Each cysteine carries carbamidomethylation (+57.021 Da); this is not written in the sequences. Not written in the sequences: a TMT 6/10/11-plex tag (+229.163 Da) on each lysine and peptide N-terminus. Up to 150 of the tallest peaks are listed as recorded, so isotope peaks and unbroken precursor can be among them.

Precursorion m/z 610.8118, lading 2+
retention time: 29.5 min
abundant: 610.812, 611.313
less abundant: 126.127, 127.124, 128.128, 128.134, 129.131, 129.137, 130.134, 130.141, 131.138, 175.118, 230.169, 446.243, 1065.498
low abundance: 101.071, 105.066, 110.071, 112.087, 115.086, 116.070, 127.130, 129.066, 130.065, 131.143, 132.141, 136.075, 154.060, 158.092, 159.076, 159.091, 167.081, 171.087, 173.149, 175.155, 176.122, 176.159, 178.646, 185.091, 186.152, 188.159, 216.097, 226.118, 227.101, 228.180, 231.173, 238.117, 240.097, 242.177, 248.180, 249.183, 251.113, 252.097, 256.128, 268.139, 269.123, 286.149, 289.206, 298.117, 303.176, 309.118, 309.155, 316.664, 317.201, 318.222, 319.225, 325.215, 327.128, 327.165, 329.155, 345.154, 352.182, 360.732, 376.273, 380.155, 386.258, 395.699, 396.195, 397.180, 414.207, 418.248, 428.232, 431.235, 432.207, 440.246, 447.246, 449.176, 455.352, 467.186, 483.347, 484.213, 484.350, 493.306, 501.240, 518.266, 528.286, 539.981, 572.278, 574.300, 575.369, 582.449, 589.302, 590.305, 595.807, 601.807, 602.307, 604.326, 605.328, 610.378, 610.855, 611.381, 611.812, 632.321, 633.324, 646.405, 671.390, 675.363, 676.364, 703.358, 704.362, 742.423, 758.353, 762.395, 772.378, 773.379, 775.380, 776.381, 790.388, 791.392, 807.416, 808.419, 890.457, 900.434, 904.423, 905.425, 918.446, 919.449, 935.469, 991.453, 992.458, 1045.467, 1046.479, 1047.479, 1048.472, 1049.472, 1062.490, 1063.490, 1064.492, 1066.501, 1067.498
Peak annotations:
p(2+): 610.812
p(2+)+i: 611.313
reporter ion: 128.134
reporter ion: 128.128
reporter ion: 127.124
tag ion: 230.169
reporter ion: 126.127
reporter ion: 131.138
reporter ion: 129.131
reporter ion: 129.137
reporter ion: 130.141
y1: 175.118
reporter ion: 130.134
b2: 446.243
b4: 703.358
b3: 632.321
y6: 775.380
y2-17: 286.149
b5: 790.388
b1: 317.201
y1-17: 158.092
a2: 418.248
p-18(2+): 601.807
Imm-Q: 101.071
b4+i: 704.362
b6: 918.446
y5: 589.302
a3: 604.326
y6+i: 776.381
p-18(2+)+i: 602.307
Imm-W: 159.091
b5-18: 772.378
a1: 289.206
Imm-R-17: 112.087
y2: 303.176
internal SQ: 216.097
y7: 904.423
b3+i: 633.324
y4: 518.266
b2+i: 447.246
b5+i: 791.392
tag ion+i: 231.173
p(2+)+2i: 611.812
reporter ion: 127.130
b6+i: 919.449
a4: 675.363
a6: 890.457
internal AS: 159.076
y3: 431.235
y6-17: 758.353
reporter ion+i: 132.141
y4-17: 501.240
y3-17: 414.207
y7+i: 905.425
a5: 762.395
y1+i: 176.122
y5+i: 590.305
b2-18: 428.232
y5-17: 572.278
a4+i: 676.364
a3+i: 605.328
b6-18: 900.434
b5-18+i: 773.379
reporter ion: 131.143
internal WAS: 345.154
Hits:
#1 SEWASQQR (99%)
Formula: C49[13C]4H82N15[15N]O17 | Monoisotopic mass: 1219.6148 Da | Error: -4.7 ppm | Organism: Mus musculus | Neutral mass: 1219.609 Da

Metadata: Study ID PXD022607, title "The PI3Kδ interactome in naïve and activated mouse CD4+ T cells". The analysed material came from Mus musculus. Recorded for this sample: material: CD4+ T cell blasts; extract: streptavidin affinity purification; mixed: p110δ-AviTag vs control pull-down, unstimulated vs TCR-stimulated. The protein sample was treated with trypsin for digestion. Acquisition details: instrument Q Exactive Plus, fragmentation HCD.